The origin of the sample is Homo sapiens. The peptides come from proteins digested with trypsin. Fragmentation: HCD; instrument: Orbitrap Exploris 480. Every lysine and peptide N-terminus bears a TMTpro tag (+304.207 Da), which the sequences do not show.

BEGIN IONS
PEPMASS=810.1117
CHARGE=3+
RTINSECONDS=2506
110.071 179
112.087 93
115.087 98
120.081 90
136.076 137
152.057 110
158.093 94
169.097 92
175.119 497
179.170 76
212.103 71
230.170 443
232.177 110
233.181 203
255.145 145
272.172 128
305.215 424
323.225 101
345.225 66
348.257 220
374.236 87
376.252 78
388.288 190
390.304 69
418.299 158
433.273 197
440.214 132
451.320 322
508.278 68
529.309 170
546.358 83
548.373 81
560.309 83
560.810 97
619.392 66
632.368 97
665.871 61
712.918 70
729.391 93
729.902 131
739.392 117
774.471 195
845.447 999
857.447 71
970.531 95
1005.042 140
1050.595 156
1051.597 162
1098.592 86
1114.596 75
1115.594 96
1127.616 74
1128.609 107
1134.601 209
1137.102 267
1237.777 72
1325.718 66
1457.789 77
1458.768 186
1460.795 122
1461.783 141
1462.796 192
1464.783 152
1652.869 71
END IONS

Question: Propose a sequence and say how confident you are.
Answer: DVTRGQAAVQQLQAEGLSPR, probability 99%

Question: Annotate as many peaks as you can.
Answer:
- imm R-NH3, 112.087
- y1-NH3, 158.093
- y1, 175.119
- y2-NH3, 255.145
- y2, 272.172
- intact tag, 305.215
- b7-NH3++, 508.278
- y5, 529.309
- b10++, 665.871
- y7, 729.391
- b11++, 729.902
- y8, 857.447
- y9, 970.531
- y19++, 1005.042
- y10, 1098.592
- b19++, 1127.616
- y12, 1325.718
- y16, 1652.869

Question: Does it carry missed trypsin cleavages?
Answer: 1, C-terminal to R4.

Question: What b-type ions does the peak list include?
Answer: b10, b11 and b19.